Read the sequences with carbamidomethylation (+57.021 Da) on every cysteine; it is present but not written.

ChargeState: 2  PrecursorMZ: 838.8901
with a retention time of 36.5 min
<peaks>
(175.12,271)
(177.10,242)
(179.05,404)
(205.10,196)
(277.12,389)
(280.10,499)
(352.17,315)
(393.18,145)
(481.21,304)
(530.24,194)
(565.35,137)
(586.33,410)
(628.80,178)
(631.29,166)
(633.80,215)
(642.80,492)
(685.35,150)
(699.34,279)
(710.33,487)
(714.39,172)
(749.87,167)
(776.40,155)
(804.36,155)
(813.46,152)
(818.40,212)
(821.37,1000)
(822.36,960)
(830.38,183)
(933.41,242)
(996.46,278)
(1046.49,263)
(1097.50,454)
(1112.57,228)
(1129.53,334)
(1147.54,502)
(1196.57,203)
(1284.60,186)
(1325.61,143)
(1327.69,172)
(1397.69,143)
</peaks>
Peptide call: GFFEVTHDITHLTC
ID confidence: confident, 99%
Explained intensity: 59%; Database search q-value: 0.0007; Precursor neutral mass: 1675.766 Da; Termini: one end was not made by the enzyme; Order not fixed by the main ion series: G1-F2, H7-D8
Peak labels: y_1 (179.05), y_2 (280.10), y_3 (393.18), y_4 (530.24), y_5 (631.29), y_8 (996.46), y_9 (1097.50), y_10 (1196.57), y_11 (1325.61), b_2 (205.10), b_3 (352.17), b_4 (481.21), b_8 (933.41), b_9 (1046.49), b_10 (1147.54), b_11 (1284.60), b_11^2 (642.80), b_12 (1397.69), b_12^2 (699.34), b_13^2 (749.87), b_10-H2O (1129.53), b_11-H2O^2 (633.80), a_2 (177.10), precursor-NH3^2 (830.38), FE internal (277.12)

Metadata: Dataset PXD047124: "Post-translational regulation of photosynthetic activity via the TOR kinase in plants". Sample from Nicotiana benthamiana. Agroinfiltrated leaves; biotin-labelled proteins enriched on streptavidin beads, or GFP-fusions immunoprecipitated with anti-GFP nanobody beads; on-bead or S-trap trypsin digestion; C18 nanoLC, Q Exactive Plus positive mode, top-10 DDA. Proteolysis was carried out with trypsin. Fragmentation mode: HCD.